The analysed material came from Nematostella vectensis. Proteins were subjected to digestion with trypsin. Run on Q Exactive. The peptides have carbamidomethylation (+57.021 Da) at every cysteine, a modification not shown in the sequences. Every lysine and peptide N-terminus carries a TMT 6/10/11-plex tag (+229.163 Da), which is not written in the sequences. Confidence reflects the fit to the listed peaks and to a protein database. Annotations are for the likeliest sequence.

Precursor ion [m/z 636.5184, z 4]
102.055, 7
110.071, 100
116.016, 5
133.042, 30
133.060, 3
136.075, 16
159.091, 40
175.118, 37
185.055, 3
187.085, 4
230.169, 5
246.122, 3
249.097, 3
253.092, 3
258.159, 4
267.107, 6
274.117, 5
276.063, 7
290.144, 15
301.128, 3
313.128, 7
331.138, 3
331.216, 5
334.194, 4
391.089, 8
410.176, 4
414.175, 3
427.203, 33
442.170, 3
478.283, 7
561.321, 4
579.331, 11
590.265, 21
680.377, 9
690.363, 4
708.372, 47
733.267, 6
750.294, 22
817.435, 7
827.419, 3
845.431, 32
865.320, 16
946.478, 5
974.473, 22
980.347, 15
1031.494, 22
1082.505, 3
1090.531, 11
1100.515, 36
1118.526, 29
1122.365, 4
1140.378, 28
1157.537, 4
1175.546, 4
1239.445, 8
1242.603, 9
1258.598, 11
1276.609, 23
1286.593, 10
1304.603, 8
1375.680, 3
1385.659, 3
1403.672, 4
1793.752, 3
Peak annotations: y1 +R 175.118 | y2 +D 290.144 | y3 +H 427.203 | y4 +Y 590.265 | y5 +C 750.294 | y6 +D 865.320 | y7 +D 980.347 | y8 +C 1140.378 | y9 +V 1239.445 | b1 +T 331.216 | b2 +F 478.283 | b3 +T 579.331 | b4 +E 708.372 | b5 +H 845.431 | b6 +E 974.473 | b7 +G 1031.494 | b8 +S 1118.526 | b9 +W 1304.603 | b10 +V 1403.672 | b13 +CDD 1793.752 | y3-NH3 410.176 | y5-NH3 733.267 | y8-H2O 1122.365 | b3-H2O 561.321 | b4-H2O 690.363 | b5-H2O 827.419 | b8-H2O 1100.515 | b9-H2O 1286.593 | b10-H2O 1385.659 | a4 680.377 | a5 817.435 | a6 946.478 | a8 1090.531 | a9 1276.609 | a10 1375.680 | internal SW-CO 246.122 | internal EH-H2O 249.097 | internal HD 253.092 | internal EH 267.107 | internal SW 274.117 | internal CD 276.063 | internal YH 301.128 | internal GSW-H2O 313.128 | internal GSW 331.138 | internal CDD 391.089 | E immonium 102.055 | H immonium 110.071 | C(cam) immonium 133.042 | Y immonium 136.075 | W immonium 159.091 | tag ion 230.169
Sequence: TFTEHEGSWVCDDCYHDR
Conf.: 99%
Mods: only the fixed ones | Elemental formula: C105[13C]4H152N29[15N]O37S2 | Backbone bonds with an ion: 17 of 17 | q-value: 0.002 | Measured neutral mass: 2542.044 Da